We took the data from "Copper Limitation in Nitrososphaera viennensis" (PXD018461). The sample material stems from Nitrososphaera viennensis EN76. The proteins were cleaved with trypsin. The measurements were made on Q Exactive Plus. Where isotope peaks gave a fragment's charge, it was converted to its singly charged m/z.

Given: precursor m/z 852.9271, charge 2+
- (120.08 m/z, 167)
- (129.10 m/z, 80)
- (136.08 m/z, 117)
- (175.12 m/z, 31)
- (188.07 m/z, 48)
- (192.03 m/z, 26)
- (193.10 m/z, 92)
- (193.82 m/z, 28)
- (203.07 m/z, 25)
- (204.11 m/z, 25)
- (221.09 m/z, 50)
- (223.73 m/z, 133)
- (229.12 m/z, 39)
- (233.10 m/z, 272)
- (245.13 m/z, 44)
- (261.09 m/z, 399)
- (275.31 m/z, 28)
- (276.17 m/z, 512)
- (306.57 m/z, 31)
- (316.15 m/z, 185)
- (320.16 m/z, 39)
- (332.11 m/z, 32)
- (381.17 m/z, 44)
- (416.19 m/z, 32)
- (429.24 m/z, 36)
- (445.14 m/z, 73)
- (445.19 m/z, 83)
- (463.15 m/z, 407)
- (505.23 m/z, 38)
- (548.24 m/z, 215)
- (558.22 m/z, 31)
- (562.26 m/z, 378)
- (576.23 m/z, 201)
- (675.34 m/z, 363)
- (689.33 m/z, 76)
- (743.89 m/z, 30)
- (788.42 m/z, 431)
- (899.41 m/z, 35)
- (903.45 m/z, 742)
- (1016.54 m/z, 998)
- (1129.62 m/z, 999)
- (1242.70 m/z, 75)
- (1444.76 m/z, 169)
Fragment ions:
y1 +R	175.12
y2 +T	276.17
y4 +ND	505.23
y5 +G	562.26
y6 +L	675.34
y7 +I	788.42
y8 +D	903.45
y9 +L	1016.54
y10 +I	1129.62
y11 +I	1242.70
y13 +SD	1444.76
b2 +ME	261.09
b4 +SD	463.15
b5 +I	576.23
b4-H2O	445.14
b5-H2O	558.22
b8-H2O	899.41
a2	233.10
a5	548.24
internal SD	203.07
internal DI	229.12
internal SDI	316.15
internal ESD	332.11
internal SDII	429.24
internal ESDI	445.19
Match: MESDIILDILGNDTR
Est. probability: 99%
Calculated mass: 1703.8400 Da
Mass error: -0.2 ppm
Cleavages seen: 11 of 14
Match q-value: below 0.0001
From protein: Putative transcriptional regulatory protein arsR family (NVIE_021590, A0A060HIP6)
Position in protein: 1-15
Neutral mass: 1703.840 Da